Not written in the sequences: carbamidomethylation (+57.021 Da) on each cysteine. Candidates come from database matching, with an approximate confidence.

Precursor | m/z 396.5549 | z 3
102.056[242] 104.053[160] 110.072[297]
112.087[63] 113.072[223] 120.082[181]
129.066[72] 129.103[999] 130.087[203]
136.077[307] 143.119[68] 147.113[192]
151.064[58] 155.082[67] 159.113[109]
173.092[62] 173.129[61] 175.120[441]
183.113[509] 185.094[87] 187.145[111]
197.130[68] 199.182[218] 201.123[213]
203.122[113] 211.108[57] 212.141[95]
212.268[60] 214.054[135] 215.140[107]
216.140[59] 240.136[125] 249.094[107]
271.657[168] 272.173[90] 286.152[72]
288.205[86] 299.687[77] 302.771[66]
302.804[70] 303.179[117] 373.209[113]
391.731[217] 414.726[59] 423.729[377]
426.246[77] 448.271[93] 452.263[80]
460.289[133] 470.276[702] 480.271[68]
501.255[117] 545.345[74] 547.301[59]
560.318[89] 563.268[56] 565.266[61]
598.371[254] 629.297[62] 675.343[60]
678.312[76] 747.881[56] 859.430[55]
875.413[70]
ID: EVITM[Oxidation]KPTPR, very high, 99%
Mods: oxidation on M5
Elemental formula: C51H90N14O16S
Precursor error: +4.1 ppm
Measured neutral mass: 1186.643 Da
Order not fixed by the main ion series: E1-V2, P7-T8
Peak assignments: 470.276 is y4; 175.120 is y1; 423.729 is y7++; 598.371 is y5; 102.056 is a1; 391.731 is y7-CH4SO++; 201.123 is a2; 104.053 is immonium M; 373.209 is y6++; 448.271 is y8-CH4SO++; 272.173 is y2; 452.263 is y4-H2O; 299.687 is y5++; 480.271 is y8++; 112.087 is immonium R-NH3; 414.726 is y7-H2O++; 211.108 is b2-H2O

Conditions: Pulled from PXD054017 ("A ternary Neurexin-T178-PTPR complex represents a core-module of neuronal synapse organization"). Species in the dataset: Mus musculus and Rattus norvegicus. Proteins were subjected to digestion with trypsin. Fragmentation | HCD.